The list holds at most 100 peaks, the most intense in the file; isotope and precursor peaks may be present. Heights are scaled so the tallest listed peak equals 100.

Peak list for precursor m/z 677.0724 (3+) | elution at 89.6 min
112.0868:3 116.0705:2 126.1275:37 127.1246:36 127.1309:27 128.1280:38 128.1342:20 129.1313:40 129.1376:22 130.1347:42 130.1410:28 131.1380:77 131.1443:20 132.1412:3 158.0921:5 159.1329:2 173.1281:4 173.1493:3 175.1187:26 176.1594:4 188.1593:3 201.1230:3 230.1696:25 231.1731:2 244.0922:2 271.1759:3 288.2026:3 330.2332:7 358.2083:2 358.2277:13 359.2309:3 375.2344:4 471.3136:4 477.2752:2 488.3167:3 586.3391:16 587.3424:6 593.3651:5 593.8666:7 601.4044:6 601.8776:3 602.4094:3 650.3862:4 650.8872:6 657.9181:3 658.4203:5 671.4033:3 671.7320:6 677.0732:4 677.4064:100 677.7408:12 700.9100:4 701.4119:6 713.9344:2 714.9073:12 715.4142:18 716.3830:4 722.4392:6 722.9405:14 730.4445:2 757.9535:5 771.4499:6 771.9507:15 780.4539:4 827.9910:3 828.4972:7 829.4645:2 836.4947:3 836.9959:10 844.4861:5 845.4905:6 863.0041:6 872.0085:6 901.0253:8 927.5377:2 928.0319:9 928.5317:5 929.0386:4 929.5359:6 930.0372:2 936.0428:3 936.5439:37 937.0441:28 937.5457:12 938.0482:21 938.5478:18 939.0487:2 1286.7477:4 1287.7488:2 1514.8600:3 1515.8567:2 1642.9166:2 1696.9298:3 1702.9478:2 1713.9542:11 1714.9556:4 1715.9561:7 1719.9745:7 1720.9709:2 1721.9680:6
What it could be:
  (tmt)-QLDELK(tmt)NELLSLR (99%)
Share of listed intensity explained: 58%; Cleavages seen: 11 of 12
Interpreted peaks:
112.0868,imm(R-NH3)
126.1275,reporter
127.1246,reporter
127.1309,reporter
128.1280,reporter
128.1342,reporter
129.1313,reporter
129.1376,reporter
130.1347,reporter
130.1410,reporter
131.1380,reporter
131.1443,reporter
132.1412,reporter isotope
158.0921,y1-NH3
175.1187,y1
230.1696,tag ion
231.1731,tag ion isotope
271.1759,y2-NH3
288.2026,y2
330.2332,a1
358.2083,y3-NH3
358.2277,b1
359.2309,b1 isotope
375.2344,y3
471.3136,b2
488.3167,y4
586.3391,b3
587.3424,b3 isotope
593.3651,b6²⁺
593.8666,b6²⁺ isotope
601.4044,y5
602.4094,y5 isotope
650.3862,b7²⁺
650.8872,b7²⁺ isotope
657.9181,y9²⁺
671.4033,p-NH3³⁺
671.7320,p-NH3³⁺ isotope
677.0732,p³⁺
714.9073,b8²⁺
715.4142,int. DELK(tmt)
722.4392,y10²⁺
730.4445,y6
771.4499,b9²⁺
827.9910,b10²⁺
836.4947,y12²⁺
844.4861,y7
845.4905,y7 isotope

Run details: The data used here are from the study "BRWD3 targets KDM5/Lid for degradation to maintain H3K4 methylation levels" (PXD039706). Sample from Drosophila melanogaster. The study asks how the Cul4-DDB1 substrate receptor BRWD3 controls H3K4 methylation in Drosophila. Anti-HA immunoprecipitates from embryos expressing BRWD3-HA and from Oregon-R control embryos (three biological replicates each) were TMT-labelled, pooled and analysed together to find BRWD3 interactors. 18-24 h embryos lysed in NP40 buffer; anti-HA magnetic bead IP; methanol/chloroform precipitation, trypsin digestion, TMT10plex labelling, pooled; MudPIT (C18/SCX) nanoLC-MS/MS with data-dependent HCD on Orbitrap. Experimental condition: material: embryos; time: 18-24 h after egg laying; extract: anti-HA immunoprecipitation; mixed conditions: BRWD3-HA IP and Oregon-R control IP, 3 replicates each. The protease here was trypsin. Precursors were fragmented using HCD; instrument: Orbitrap Fusion.